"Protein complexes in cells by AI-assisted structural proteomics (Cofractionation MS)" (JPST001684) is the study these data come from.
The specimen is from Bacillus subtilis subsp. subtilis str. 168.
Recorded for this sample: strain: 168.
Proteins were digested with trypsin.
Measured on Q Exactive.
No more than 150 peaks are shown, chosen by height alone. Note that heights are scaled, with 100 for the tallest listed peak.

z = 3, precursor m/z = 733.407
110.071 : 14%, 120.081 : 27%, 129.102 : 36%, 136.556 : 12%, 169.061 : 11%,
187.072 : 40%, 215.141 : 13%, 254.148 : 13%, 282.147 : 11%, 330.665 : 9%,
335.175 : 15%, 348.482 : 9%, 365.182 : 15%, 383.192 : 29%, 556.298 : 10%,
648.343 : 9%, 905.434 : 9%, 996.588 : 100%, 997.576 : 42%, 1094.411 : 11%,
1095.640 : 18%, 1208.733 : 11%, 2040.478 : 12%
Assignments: imm(F) (120.081) | b2-H2O (169.061) | b2 (187.072) | int LT (215.141) | b3-H2O (282.147) | b4-H2O (383.192) | y9 (996.588) | y18-H2O++ (997.576) | y10 (1095.640) | y11 (1208.733)
Interpretation: EGLTFDDVLLVPAKSEVLPR - 0.60